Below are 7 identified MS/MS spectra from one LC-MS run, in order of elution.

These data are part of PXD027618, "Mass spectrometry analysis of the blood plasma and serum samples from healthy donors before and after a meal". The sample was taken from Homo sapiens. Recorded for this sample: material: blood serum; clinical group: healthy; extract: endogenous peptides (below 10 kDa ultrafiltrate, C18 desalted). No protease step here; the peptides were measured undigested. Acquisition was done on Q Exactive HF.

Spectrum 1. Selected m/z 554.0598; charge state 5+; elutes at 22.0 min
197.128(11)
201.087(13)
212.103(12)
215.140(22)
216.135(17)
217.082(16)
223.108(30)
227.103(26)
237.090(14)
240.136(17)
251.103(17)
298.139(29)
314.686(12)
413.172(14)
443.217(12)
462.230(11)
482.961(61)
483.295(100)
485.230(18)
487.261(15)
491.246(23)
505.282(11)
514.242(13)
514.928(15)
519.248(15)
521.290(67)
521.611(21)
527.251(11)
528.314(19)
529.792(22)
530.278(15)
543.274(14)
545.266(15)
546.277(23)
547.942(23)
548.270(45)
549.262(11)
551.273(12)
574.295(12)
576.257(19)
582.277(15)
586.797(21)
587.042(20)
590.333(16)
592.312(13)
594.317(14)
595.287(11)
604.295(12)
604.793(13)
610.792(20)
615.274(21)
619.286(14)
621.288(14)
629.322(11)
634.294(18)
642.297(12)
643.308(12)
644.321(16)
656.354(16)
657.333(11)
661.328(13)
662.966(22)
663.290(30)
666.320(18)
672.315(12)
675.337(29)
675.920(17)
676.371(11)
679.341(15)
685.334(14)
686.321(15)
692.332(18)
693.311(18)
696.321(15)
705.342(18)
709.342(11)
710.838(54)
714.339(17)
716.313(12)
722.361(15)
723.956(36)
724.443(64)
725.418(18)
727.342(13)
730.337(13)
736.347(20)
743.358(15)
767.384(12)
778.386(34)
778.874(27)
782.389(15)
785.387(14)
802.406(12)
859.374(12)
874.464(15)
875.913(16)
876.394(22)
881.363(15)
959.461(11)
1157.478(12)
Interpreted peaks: 237.090 = y2 +M[+15.9949]A; 615.274 = y5 +SYK; 959.461 = y8 +ESK; 604.295 = y10 2+ +TF; 662.966 = y17 3+; 505.282 = b4; 592.312 = b5 +S; 679.341 = b6 +S; 595.287 = y10-H2O 2+; 696.321 = y12-H2O 2+; 240.136 = b2-NH3; 487.261 = b4-H2O; 574.295 = b5-H2O; 661.328 = b6-H2O; 642.297 = b11-NH3 2+; 604.793 = y10 2+ iso1
Leading candidate: KQFTSSTSYNRGDSTFESKSYKM[+15.9949]A
Certainty: 0.90
Modifications: oxidation on M23; Precursor error: +0.8 ppm

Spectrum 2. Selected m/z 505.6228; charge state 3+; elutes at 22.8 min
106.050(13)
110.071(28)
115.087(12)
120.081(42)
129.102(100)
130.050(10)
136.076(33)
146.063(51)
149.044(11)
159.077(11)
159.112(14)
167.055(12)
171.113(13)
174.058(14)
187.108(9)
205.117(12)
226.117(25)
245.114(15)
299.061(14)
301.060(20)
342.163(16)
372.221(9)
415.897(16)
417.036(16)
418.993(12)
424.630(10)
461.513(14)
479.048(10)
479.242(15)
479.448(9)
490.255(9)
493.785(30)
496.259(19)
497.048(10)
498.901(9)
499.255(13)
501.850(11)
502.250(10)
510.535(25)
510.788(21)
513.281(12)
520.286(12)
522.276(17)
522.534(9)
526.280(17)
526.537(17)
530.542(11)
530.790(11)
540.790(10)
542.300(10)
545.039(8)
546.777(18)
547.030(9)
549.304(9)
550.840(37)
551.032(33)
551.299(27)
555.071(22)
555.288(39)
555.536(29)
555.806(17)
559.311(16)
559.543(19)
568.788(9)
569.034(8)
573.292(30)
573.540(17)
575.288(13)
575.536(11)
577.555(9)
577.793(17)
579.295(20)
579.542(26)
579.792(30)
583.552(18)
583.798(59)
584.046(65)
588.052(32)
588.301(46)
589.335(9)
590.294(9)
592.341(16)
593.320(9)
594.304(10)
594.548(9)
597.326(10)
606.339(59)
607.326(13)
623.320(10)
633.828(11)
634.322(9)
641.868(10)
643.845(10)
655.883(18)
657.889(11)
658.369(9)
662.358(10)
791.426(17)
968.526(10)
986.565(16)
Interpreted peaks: 106.050 = y1 +S; 205.117 = y2 +V; 187.108 = b2 +SV; 986.565 = b9; 493.785 = b9 2+; 606.339 = b11 2+ +PQ; 655.883 = b12 2+ +V; 597.326 = b11-H2O 2+; 159.112 = a2
Leading candidate: SVKTARELTPQVVS
Certainty: 0.85
Close rivals: anything else 0.15
Modifications: none; Precursor error: +0.1 ppm

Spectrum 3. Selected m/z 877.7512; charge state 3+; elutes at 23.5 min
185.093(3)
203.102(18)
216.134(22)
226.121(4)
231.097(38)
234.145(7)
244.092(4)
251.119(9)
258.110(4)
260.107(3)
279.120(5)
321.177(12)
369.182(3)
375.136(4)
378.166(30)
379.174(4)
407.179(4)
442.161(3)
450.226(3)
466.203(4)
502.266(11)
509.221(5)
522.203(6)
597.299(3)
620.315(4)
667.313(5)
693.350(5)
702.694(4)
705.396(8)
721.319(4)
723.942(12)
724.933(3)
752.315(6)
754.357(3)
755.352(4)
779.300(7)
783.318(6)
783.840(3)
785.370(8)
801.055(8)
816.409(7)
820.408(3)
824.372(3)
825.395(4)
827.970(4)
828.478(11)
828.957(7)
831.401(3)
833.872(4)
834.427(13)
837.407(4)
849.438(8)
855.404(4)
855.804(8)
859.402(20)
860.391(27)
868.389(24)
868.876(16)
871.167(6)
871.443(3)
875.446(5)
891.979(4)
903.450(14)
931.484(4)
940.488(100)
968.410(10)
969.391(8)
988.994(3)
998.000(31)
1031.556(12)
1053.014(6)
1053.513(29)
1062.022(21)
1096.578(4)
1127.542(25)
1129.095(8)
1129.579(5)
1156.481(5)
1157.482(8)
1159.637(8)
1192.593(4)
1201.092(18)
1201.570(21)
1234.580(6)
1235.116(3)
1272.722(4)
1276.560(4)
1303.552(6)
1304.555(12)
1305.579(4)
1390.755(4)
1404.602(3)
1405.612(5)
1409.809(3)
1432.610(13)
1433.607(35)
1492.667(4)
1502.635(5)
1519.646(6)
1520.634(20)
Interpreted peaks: 502.266 = y4; 816.409 = y7 +SQV; 903.450 = y8 +S; 1031.556 = y9 +K; 1159.637 = y10 +K; 1272.722 = y11 +L; 1409.809 = y12 +H; 705.396 = y12 2+; 834.427 = y14 2+ +EE; 940.488 = y16 2+ +PD; 998.000 = y17 2+ +D; 1062.022 = y18 2+ +Q; 1127.542 = y19 2+ +M; 1201.092 = y20 2+ +F; 801.055 = y20 3+; 231.097 = b2 +TE; 378.166 = b3 +F; 931.484 = y16-H2O 2+; 988.994 = y17-H2O 2+; 1053.014 = y18-H2O 2+; 1053.513 = y18-NH3 2+; 203.102 = a2; 216.134 = internal KS; 244.092 = internal QD; 260.107 = internal MQ; 375.136 = internal MQD; 522.203 = internal FMQD; 721.319 = internal PDEEHL
Leading candidate: TEFMQDPDEEHLKKSSQVPRTE
Certainty: 0.99
Modifications: none; Precursor error: +1.3 ppm

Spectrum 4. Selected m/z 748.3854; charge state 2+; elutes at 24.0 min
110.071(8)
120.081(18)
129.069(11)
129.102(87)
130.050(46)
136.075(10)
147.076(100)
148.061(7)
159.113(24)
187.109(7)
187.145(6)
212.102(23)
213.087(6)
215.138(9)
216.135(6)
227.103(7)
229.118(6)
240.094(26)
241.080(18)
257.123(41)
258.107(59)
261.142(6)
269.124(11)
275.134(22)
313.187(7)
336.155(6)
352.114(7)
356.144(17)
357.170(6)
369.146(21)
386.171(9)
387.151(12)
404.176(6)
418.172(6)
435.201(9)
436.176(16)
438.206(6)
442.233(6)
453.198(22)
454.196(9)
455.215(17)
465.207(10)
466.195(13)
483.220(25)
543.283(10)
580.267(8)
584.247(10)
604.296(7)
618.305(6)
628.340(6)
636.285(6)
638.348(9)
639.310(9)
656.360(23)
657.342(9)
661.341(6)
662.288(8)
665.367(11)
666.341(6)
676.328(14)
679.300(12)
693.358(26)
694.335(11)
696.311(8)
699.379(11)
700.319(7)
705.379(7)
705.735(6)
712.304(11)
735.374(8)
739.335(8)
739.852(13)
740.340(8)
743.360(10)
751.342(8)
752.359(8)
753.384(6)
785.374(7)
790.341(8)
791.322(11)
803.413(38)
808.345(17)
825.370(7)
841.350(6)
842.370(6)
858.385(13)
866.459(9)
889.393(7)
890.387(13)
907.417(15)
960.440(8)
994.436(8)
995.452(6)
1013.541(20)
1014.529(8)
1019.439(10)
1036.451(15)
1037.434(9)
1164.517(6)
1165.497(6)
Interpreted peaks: 148.061 = y1 +E; 261.142 = y2 +I; 803.413 = y7; 1013.541 = y9 +PL; 628.340 = y11 2+ +KN; 241.080 = b2 +[-17.0265]-QE; 483.220 = b4 +KN; 580.267 = b5 +P; 693.358 = b6 +L; 618.305 = b11 2+; 130.050 = y1-H2O; 465.207 = b4-H2O; 466.195 = b4-NH3; 676.328 = b6-NH3; 666.341 = b12-NH3 2+; 213.087 = a2; 739.852 = p-NH3 2+
Leading candidate: [-17.0265]-QEKNPLPSKETIE
Certainty: 0.90
Modifications: cyclisation to pyroglutamate on the N-terminus; Precursor error: -0.2 ppm

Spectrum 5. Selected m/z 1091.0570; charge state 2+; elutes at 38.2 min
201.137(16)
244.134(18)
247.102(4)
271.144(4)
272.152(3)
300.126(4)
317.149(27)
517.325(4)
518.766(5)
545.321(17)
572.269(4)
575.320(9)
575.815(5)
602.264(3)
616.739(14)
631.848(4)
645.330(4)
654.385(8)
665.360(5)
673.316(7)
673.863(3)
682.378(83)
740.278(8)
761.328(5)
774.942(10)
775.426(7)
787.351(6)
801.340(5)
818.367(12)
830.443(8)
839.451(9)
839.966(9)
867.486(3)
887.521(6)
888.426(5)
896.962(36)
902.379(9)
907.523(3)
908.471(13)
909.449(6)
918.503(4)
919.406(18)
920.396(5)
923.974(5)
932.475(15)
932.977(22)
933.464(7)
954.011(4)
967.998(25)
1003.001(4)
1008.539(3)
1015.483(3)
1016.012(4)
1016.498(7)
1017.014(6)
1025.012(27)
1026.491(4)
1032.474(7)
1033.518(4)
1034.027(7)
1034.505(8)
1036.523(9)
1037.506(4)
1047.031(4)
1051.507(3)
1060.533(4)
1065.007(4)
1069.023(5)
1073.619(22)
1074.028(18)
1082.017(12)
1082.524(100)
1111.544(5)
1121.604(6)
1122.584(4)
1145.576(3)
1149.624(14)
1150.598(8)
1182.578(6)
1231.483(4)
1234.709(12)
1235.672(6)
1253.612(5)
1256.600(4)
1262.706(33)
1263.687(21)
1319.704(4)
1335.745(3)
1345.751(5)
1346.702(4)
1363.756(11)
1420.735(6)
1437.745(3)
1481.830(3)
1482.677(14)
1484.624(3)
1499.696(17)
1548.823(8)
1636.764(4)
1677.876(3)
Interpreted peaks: 247.102 = y2 +NN; 761.328 = y7; 818.367 = y8 +G; 919.406 = y9 +T; 1032.474 = y10 +I; 1145.576 = y11 +L; 1499.696 = y14 +PEQ; 1636.764 = y15 +H; 545.321 = b4; 682.378 = b5 +H; 908.471 = b7 +PE; 1036.523 = b8 +Q; 1149.624 = b9 +L; 575.320 = b9 2+; 1262.706 = b10 +I; 631.848 = b10 2+; 1363.756 = b11 +T; 1420.735 = b12 +G; 774.942 = b13 2+ +K; 1677.876 = b14 +E; 839.451 = b14 2+; 896.962 = b15 2+ +D; 932.475 = b16 2+ +A; 967.998 = b17 2+ +A; 1025.012 = b18 2+ +N; 300.126 = y3-H2O; 801.340 = y8-NH3; 902.379 = y9-NH3; 1015.483 = y10-NH3; 1256.600 = y12-NH3; 1482.677 = y14-NH3; 665.360 = b5-NH3; 1345.751 = b11-H2O; 1346.702 = b11-NH3; 673.863 = b11-NH3 2+; 830.443 = b14-H2O 2+; 923.974 = b16-NH3 2+; 1016.012 = b18-H2O 2+; 1016.498 = b18-NH3 2+; 517.325 = a4; 1335.745 = a11; 1082.524 = p-NH3 2+; 932.977 = b16 2+ iso1
Leading candidate: RQLFHPEQLITGKEDAANN
Certainty: 0.85
Close rivals: RQIFHPEQLITGKEDAANN 0.15
Mass alone cannot separate the I and L versions.
Modifications: none; Precursor error: +0.9 ppm

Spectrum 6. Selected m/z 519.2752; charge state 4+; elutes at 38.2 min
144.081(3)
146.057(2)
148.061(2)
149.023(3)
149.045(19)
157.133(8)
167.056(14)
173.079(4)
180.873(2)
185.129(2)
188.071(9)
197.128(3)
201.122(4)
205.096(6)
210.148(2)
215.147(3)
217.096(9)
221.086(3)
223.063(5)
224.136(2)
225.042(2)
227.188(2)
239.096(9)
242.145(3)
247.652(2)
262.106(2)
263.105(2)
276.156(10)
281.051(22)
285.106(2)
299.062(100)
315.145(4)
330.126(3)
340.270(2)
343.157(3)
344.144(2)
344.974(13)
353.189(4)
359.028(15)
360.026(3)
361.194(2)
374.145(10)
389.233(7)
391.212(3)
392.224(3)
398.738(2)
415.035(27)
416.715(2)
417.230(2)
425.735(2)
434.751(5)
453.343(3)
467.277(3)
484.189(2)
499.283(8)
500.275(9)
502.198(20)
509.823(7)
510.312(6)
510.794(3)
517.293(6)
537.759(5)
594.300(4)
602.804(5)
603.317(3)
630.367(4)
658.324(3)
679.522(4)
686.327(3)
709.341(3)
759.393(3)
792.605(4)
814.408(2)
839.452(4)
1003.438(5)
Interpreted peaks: 148.061 = y1 +E; 276.156 = y2 +K; 389.233 = y3 +L; 517.293 = y4 +Q; 630.367 = y5 +I; 759.393 = y12 2+; 185.129 = b2 +AL; 686.327 = b6; 537.759 = b9 2+ +KME; 594.300 = b10 2+ +L; 658.324 = b11 2+ +Q; 499.283 = y4-H2O; 500.275 = y4-NH3; 157.133 = a2
Leading candidate: ALKDEEKMELQEIQLKE
Certainty: 0.90
Modifications: none; Precursor error: +2.6 ppm

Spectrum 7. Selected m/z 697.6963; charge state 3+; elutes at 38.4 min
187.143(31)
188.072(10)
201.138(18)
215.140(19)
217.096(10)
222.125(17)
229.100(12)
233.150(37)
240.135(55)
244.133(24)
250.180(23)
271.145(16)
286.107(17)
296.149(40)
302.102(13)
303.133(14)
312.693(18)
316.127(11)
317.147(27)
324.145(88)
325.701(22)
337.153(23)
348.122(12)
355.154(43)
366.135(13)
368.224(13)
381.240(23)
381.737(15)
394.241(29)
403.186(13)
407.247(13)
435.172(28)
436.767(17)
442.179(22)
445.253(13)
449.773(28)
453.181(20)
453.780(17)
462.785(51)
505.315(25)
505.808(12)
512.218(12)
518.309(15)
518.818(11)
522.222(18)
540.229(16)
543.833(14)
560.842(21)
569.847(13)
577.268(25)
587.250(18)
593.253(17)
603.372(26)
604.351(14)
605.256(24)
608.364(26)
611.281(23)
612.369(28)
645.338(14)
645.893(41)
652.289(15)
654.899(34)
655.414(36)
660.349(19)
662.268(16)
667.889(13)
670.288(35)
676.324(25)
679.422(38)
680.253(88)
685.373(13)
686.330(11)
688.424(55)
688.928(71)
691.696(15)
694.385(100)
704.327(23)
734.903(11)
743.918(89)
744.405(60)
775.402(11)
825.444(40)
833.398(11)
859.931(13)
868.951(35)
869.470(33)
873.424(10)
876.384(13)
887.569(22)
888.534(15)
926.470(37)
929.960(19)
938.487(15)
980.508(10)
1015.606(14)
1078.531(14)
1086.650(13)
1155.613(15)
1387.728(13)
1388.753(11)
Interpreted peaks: 233.150 = y2 +TL; 887.569 = y8; 1015.606 = y9 +Q; 1086.650 = y10 +A; 543.833 = y10 2+; 608.364 = y11 2+ +E; 1387.728 = y13 +GD; 694.385 = y13 2+; 743.918 = y14 2+ +V; 825.444 = y15 2+ +Y; 868.951 = y16 2+ +S; 926.470 = y17 2+ +D; 240.135 = b2 +[-17.0265]-QK; 605.256 = b5 +DSY; 303.133 = b5 2+; 704.327 = b6 +V; 876.384 = b8 +GD; 873.424 = b16 2+; 929.960 = b17 2+ +L; 980.508 = b18 2+ +T; 215.140 = y2-H2O; 655.414 = y6-NH3; 685.373 = y13-H2O 2+; 734.903 = y14-H2O 2+; 222.125 = b2-H2O; 337.153 = b3-H2O; 587.250 = b5-H2O; 691.696 = p-H2O 3+
Leading candidate: [-17.0265]-QKDSYVGDEAQSKRGILTL
Certainty: 0.99
Modifications: cyclisation to pyroglutamate on the N-terminus; Precursor error: +1.3 ppm